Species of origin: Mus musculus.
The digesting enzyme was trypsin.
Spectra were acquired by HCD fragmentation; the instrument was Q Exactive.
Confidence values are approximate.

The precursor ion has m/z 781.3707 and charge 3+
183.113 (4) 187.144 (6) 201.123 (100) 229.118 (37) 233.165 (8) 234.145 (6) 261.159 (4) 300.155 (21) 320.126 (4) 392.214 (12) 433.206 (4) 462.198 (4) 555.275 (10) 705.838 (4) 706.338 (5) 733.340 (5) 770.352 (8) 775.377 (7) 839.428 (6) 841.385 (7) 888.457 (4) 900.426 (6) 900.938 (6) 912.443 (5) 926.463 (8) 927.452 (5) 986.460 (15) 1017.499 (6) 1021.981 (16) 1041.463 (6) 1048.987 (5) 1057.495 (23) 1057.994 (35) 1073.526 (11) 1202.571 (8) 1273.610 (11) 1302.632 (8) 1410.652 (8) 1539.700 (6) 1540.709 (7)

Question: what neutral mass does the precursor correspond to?
It comes to 2341.090 Da, via (m/z − 1.00728) × 3.

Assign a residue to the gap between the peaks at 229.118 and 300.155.
The gap equals 71.037 and corresponds to alanine (A), which has a residue mass of 71.037.

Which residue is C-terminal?
Lysine (K).

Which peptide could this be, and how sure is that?
DIAAGDFIEHAEFSGNLYGTSK, firm

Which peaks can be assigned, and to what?
a2	201.123
b2	229.118
y2	234.145
b3	300.155
internal GDF	320.126
y4	392.214
y5	555.275
y13 2+	705.838
y13 2+ isotope	706.338
y14 2+	770.352
prec-H2O 3+	775.377
y8	839.428
y16 2+	900.426
y9	926.463
y18 2+	986.460
y19 2+	1021.981
y20-NH3 2+	1048.987
y20 2+	1057.495
y20 2+ isotope	1057.994
y10	1073.526
y11	1202.571
y12	1273.610
y13	1410.652
y14	1539.700
y14 isotope	1540.709
Further peaks fit a co-eluting peptide: FLGDIEIWNQAEK, 2+, precursor 781.90. Ions: b2 261.159, b4 433.206, y7 888.457, y8 1017.499, y11 1302.632